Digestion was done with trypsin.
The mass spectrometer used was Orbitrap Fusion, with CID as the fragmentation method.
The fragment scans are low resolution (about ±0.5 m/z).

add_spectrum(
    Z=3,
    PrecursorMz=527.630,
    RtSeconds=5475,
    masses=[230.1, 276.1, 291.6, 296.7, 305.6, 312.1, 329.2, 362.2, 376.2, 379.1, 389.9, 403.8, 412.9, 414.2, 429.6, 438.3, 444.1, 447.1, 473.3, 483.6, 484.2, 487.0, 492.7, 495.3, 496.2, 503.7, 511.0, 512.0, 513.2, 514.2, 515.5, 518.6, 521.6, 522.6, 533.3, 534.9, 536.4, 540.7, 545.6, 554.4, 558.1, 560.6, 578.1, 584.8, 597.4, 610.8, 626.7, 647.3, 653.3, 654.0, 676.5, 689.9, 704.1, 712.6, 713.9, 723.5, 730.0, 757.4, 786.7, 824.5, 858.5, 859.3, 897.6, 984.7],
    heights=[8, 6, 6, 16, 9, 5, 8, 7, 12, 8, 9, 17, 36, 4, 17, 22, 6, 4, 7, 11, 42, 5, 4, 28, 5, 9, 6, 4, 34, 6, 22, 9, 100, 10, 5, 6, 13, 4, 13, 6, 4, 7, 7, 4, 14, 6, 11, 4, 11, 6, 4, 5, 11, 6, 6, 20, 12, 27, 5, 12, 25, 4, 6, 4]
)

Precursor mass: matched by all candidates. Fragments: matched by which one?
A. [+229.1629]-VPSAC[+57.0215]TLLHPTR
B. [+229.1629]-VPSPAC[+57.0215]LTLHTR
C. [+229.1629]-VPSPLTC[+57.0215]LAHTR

The answer is C, [+229.1629]-VPSPLTC[+57.0215]LAHTR.

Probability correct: 0.99
Assignments:
prec-H2O³⁺: 521.6
y_4: 484.2
b_6²⁺: 412.9
b_3: 513.2
b_3-H2O: 495.3
y_6: 757.4
y_7: 858.5
b_5: 723.5
y_7²⁺: 429.6
b_6-H2O²⁺: 403.8
y_5: 597.4
b_6: 824.5
y_11²⁺: 626.7
b_10²⁺: 653.3
b_11²⁺: 704.1
b_1: 329.2
y_6²⁺: 379.1
y_9²⁺: 534.9
b_3 M+1: 514.2
y_2: 276.1
b_3-H2O M+1: 496.2
b_7: 984.7
y_7 M+1: 859.3
b_9²⁺: 584.8